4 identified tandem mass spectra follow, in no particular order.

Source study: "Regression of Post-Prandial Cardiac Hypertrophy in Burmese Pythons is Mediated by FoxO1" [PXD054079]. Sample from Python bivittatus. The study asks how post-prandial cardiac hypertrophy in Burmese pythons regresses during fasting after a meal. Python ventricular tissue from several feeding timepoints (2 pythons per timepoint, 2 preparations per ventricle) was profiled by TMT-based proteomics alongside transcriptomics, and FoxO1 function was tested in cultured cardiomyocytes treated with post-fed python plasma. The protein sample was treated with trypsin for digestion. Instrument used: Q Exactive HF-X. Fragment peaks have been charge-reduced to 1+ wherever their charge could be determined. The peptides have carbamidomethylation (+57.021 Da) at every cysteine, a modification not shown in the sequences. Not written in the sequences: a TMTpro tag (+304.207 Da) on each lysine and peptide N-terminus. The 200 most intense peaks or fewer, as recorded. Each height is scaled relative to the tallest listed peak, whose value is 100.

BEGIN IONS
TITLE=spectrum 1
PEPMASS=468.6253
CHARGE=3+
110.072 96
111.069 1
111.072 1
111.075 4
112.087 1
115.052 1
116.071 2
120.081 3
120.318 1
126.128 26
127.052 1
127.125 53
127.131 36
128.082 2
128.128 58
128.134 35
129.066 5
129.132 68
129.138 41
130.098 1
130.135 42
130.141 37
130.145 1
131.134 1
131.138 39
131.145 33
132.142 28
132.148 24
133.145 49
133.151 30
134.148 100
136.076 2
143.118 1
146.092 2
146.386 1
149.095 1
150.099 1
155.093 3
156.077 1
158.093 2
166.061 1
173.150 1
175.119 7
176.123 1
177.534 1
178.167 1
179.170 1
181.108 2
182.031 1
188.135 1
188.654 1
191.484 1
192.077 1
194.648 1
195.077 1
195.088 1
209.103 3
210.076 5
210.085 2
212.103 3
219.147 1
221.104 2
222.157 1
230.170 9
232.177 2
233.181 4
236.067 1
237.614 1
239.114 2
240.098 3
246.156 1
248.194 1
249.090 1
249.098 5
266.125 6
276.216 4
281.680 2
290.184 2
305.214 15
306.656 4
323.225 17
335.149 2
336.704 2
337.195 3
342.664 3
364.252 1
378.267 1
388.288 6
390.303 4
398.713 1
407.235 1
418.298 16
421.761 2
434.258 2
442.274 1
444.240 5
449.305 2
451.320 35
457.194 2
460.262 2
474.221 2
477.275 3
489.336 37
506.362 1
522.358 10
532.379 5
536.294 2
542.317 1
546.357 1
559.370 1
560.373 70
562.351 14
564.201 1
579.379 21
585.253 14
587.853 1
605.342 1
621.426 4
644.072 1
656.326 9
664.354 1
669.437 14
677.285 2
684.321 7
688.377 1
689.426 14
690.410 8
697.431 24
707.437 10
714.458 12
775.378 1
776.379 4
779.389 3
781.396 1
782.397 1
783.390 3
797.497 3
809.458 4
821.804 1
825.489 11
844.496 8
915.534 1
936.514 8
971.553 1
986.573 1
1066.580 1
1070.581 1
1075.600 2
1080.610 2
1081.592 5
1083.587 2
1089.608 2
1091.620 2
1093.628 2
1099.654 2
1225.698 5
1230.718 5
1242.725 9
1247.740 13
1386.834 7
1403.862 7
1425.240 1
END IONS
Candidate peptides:
1. LAAHQQK (secure, 99%)
Precursor mass error: -0.1 ppm
Backbone bonds with an ion: 6 of 6
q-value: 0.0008
Residues the ladder does not order: none
Peak annotations: immonium H at 110.07 | immonium H isotope at 111.07 | immonium H isotope at 111.08 | reporter ion at 126.13 | reporter ion at 127.13 | reporter ion at 127.13 | reporter ion at 128.13 | reporter ion at 128.13 | reporter ion at 129.13 | reporter ion at 129.14 | reporter ion at 130.14 | reporter ion at 130.14 | reporter ion at 130.15 | reporter ion at 131.13 | reporter ion at 131.14 | reporter ion at 131.15 | reporter ion at 132.14 | reporter ion at 132.15 | reporter ion at 133.15 | reporter ion at 133.15 | reporter ion at 134.15 | AH-CO internal at 181.11 | AH internal at 209.10 | HQ internal at 266.13 | y2-NH3²⁺ at 281.68 | whole tag at 305.21 | a1 at 390.30 | b1 at 418.30 | y1 at 451.32 | b6²⁺ at 477.28 | b2 at 489.34 | a3 at 532.38 | b3 at 560.37 | y2-NH3 at 562.35 | y2 at 579.38 | a4 at 669.44 | y3-H2O at 689.43 | y3-NH3 at 690.41 | b4 at 697.43 | y3 at 707.44 | a5 at 797.50 | b5 at 825.49 | y4 at 844.50 | y5 at 915.53 | b6-NH3 at 936.51 | y6 at 986.57 | precursor at 1403.86

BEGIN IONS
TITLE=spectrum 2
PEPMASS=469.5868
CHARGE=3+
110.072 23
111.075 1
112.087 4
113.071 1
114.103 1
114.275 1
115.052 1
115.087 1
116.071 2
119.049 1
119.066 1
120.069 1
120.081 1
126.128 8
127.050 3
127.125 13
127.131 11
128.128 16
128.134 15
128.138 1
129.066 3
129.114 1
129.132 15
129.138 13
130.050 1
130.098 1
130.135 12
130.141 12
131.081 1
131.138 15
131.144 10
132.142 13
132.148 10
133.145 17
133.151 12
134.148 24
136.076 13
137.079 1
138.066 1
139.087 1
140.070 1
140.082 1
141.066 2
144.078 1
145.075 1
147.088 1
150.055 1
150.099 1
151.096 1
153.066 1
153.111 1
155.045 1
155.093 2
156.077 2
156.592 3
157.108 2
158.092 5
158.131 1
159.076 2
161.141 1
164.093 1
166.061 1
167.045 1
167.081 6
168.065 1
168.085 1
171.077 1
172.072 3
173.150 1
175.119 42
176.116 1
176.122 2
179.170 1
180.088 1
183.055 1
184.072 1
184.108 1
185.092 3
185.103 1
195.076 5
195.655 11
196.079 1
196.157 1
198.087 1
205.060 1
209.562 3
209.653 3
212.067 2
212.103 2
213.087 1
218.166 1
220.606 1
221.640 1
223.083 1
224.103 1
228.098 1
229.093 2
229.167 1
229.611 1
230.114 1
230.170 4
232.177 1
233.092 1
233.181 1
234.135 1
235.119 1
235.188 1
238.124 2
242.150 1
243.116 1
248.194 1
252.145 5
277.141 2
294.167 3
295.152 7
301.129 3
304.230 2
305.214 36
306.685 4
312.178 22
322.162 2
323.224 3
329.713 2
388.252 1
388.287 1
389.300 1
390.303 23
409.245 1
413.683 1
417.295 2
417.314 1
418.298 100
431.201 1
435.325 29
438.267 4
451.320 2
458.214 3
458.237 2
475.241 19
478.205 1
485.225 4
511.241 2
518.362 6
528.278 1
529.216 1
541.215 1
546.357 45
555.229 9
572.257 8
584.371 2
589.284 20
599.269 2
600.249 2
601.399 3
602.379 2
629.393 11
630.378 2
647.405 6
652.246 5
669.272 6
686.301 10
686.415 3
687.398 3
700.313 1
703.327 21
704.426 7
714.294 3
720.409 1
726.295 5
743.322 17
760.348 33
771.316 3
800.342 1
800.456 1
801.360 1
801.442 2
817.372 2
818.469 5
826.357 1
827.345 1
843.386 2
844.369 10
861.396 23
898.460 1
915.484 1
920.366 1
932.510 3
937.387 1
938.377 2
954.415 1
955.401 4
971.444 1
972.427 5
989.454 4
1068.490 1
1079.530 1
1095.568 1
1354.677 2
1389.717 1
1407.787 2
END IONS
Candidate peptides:
1. LQTGNNYHR (secure, 99%)
Precursor mass error: -0.1 ppm
Backbone bonds with an ion: 8 of 8
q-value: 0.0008
Residues the ladder does not order: none
Peak annotations: immonium H at 110.07 | immonium H isotope at 111.08 | immonium R-NH3 at 112.09 | reporter ion at 126.13 | reporter ion at 127.13 | reporter ion at 127.13 | reporter ion at 128.13 | reporter ion at 128.13 | reporter ion at 128.14 | immonium R at 129.11 | reporter ion at 129.13 | reporter ion at 129.14 | reporter ion at 130.14 | reporter ion at 130.14 | TG-CO internal at 131.08 | reporter ion at 131.14 | reporter ion at 131.14 | reporter ion at 132.14 | reporter ion at 132.15 | reporter ion at 133.15 | reporter ion at 133.15 | reporter ion at 134.15 | immonium Y at 136.08 | immonium Y isotope at 137.08 | TG-H2O internal at 141.07 | GN-CO internal at 144.08 | y2²⁺ at 156.59 | y1-H2O at 157.11 | y1-NH3 at 158.09 | TG internal at 159.08 | GN internal at 172.07 | y1 at 175.12 | y1 isotope at 176.12 | QT-H2O internal at 212.10 | NN internal at 229.09 | y3-NH3²⁺ at 229.61 | QT internal at 230.11 | y3²⁺ at 238.12 | y2-H2O at 294.17 | YH internal at 301.13 | whole tag at 305.21 | y2 at 312.18 | a1 at 390.30 | b1 at 418.30 | y7²⁺ at 431.20 | y3-NH3 at 458.21 | y3 at 475.24 | a2 at 518.36 | NNYH internal at 529.22 | b2 at 546.36 | y4-NH3 at 572.26 | y4 at 589.28 | b3-H2O at 629.39 | b3-NH3 at 630.38 | b3 at 647.41 | y5-NH3 at 686.30 | b4-H2O at 686.42 | b4-NH3 at 687.40 | y5 at 703.33 | b4 at 704.43 | y6-NH3 at 743.32 | y6 at 760.35 | b5-H2O at 800.46 | b5-NH3 at 801.44 | b5 at 818.47 | y7-H2O at 843.39 | y7-NH3 at 844.37 | y7 at 861.40 | b6-NH3 at 915.48 | b6 at 932.51 | y8-H2O at 971.44 | y8-NH3 at 972.43 | y8 at 989.45 | b7 at 1095.57

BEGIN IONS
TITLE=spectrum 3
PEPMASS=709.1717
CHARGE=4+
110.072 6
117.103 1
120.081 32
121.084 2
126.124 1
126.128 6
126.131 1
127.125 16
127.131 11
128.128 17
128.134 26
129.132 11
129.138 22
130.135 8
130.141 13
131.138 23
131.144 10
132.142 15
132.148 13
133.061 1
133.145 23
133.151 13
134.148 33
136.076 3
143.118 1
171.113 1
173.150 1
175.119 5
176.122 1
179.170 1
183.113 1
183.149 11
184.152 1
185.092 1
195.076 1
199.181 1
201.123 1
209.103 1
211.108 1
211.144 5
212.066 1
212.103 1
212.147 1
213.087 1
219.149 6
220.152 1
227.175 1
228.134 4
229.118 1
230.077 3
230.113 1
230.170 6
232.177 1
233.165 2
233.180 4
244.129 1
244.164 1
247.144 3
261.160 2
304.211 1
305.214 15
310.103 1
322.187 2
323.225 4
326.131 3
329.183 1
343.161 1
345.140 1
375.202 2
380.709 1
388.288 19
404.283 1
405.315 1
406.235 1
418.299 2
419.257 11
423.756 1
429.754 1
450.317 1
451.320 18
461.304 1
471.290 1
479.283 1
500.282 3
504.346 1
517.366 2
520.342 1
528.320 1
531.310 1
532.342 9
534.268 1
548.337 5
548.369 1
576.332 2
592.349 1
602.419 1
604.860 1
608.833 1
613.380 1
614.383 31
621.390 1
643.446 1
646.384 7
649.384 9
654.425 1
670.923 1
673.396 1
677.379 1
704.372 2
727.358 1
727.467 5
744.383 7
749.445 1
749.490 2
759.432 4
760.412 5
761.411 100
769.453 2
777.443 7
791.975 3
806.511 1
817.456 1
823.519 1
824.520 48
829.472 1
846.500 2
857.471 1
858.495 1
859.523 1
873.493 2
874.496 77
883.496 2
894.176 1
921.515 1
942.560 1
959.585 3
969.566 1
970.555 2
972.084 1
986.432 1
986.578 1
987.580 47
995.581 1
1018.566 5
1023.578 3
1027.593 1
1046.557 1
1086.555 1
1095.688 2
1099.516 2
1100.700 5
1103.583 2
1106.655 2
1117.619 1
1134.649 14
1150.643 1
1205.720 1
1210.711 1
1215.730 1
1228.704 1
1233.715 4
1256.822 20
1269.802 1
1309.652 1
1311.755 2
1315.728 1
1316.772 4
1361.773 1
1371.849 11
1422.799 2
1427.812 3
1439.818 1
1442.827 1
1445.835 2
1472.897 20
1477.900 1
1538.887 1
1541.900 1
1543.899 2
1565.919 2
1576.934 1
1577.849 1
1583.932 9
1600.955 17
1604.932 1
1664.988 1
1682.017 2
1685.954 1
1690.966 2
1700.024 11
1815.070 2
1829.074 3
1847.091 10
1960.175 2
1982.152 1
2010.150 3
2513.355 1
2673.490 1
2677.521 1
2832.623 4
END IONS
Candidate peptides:
1. NLNDLLFVQTDKPIYK (secure, 99%)
Precursor mass error: +0.2 ppm
Backbone bonds with an ion: 15 of 15
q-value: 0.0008
Residues the ladder does not order: none
Peak annotations: immonium F at 120.08 | immonium F isotope at 121.08 | reporter ion at 126.12 | reporter ion at 126.13 | reporter ion at 126.13 | reporter ion at 127.13 | reporter ion at 127.13 | reporter ion at 128.13 | reporter ion at 128.13 | reporter ion at 129.13 | reporter ion at 129.14 | reporter ion at 130.14 | reporter ion at 130.14 | reporter ion at 131.14 | reporter ion at 131.14 | reporter ion at 132.14 | reporter ion at 132.15 | reporter ion at 133.15 | reporter ion at 133.15 | reporter ion at 134.15 | immonium Y at 136.08 | PI-CO internal at 183.15 | PI-CO internal isotope at 184.15 | LL-CO internal at 199.18 | DL-CO internal at 201.12 | PI internal at 211.14 | QT-H2O internal at 212.10 | PI internal isotope at 212.15 | FV-CO internal at 219.15 | FV-CO internal isotope at 220.15 | LL internal at 227.18 | LN internal at 228.13 | DL internal at 229.12 | ND internal at 230.08 | QT internal at 230.11 | LF-CO internal at 233.17 | FV internal at 247.14 | LF internal at 261.16 | whole tag at 305.21 | VQT internal at 329.18 | LND internal at 343.16 | QTD internal at 345.14 | FVQ internal at 375.20 | b1 at 419.26 | y1 at 451.32 | a2 at 504.35 | DK-CO internal at 520.34 | b2 at 532.34 | DK internal at 548.34 | y14⁴⁺ at 576.33 | y2 at 614.38 | KPI internal at 643.45 | b3 at 646.38 | TDK internal at 649.38 | y3 at 727.47 | b4-NH3 at 744.38 | b4 at 761.41 | QTDK internal at 777.44 | y8-H2O²⁺ at 791.98 | y4-H2O at 806.51 | y4 at 824.52 | a5 at 846.50 | b5-NH3 at 857.47 | b5 at 874.50 | a6 at 959.59 | b6-H2O at 969.57 | b6-NH3 at 970.56 | y11-NH3²⁺ at 972.08 | b6 at 987.58 | a7 at 1106.66 | b7-NH3 at 1117.62 | b7 at 1134.65 | a8 at 1205.72 | b8 at 1233.72 | y5 at 1256.82 | b9 at 1361.77 | y6 at 1371.85 | y7 at 1472.90 | b11 at 1577.85 | y8-NH3 at 1583.93 | y8 at 1600.96 | y9-H2O at 1682.02 | y9 at 1700.02 | y10-H2O at 1829.07 | y10 at 1847.09 | y11 at 1960.18 | a12 at 1982.15 | b12 at 2010.15

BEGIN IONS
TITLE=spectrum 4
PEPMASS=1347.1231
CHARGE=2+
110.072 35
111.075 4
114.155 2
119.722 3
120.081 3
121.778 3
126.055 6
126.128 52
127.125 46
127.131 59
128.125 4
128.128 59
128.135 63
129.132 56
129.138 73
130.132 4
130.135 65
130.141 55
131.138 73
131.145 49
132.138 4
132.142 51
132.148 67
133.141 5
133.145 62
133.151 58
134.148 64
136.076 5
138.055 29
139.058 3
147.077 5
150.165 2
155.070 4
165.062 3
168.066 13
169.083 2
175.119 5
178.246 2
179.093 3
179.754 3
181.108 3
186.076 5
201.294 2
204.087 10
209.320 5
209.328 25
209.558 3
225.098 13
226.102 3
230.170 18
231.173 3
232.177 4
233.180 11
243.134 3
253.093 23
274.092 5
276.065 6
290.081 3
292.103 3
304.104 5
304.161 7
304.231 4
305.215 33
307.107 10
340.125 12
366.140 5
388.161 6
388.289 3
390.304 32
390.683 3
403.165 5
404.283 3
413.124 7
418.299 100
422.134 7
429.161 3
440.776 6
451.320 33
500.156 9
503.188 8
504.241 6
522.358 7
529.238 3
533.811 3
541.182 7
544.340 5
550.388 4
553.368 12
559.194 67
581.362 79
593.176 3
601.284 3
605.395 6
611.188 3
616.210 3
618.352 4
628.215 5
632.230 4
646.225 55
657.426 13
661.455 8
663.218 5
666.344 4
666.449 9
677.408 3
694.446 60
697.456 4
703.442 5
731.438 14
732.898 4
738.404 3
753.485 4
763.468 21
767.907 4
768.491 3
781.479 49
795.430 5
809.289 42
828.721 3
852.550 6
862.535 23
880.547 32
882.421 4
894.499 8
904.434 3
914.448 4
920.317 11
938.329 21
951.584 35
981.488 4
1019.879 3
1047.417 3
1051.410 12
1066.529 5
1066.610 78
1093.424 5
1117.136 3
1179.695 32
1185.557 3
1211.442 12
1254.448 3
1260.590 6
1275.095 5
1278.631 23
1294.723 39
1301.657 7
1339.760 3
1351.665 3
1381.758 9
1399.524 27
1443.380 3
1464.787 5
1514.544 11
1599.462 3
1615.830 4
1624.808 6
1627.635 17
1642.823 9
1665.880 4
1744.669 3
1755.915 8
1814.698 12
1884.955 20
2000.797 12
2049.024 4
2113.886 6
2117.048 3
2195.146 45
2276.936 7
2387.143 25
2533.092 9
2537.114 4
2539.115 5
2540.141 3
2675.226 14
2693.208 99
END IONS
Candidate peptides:
1. LYLSVADIDSTCLEYSHDCQ (secure, 99%)
Precursor mass error: -0.2 ppm
Backbone bonds with an ion: 19 of 19
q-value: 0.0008
Residues the ladder does not order: none
Peak annotations: immonium H at 110.07 | immonium H isotope at 111.08 | reporter ion at 126.13 | reporter ion at 127.13 | reporter ion at 127.13 | reporter ion at 128.13 | reporter ion at 128.13 | reporter ion at 128.14 | reporter ion at 129.13 | reporter ion at 129.14 | reporter ion at 130.13 | reporter ion at 130.14 | reporter ion at 130.14 | reporter ion at 131.14 | reporter ion at 131.15 | reporter ion at 132.14 | reporter ion at 132.14 | reporter ion at 132.15 | reporter ion at 133.14 | reporter ion at 133.15 | reporter ion at 133.15 | reporter ion at 134.15 | immonium Y at 136.08 | y1 at 147.08 | SH internal at 225.10 | SH internal isotope at 226.10 | LE internal at 243.13 | HD internal at 253.09 | DC internal at 276.07 | y2-NH3 at 290.08 | whole tag at 305.22 | y2 at 307.11 | SHD internal at 340.13 | YSH internal at 388.16 | a1 at 390.30 | CLE internal at 403.17 | HDC internal at 413.12 | b1 at 418.30 | y3 at 422.13 | SHDC internal at 500.16 | YSHD internal at 503.19 | y4-H2O at 541.18 | a2 at 553.37 | y4 at 559.19 | b2 at 581.36 | y5-H2O at 628.22 | y5 at 646.23 | a3 at 666.45 | b3 at 694.45 | a4 at 753.49 | b4-H2O at 763.47 | b4 at 781.48 | y6 at 809.29 | a5 at 852.55 | b5-H2O at 862.54 | b5 at 880.55 | y7-H2O at 920.32 | y7 at 938.33 | b6 at 951.58 | y8 at 1051.41 | b7 at 1066.61 | b8 at 1179.70 | y9 at 1211.44 | b9 at 1294.72 | b10 at 1381.76 | y11 at 1399.52 | b11-H2O at 1464.79 | y12 at 1514.54 | b12-H2O at 1624.81 | y13 at 1627.64 | b12 at 1642.82 | b13 at 1755.92 | b14 at 1884.96 | b16-H2O at 2117.05 | b18 at 2387.14 | precursor at 2693.21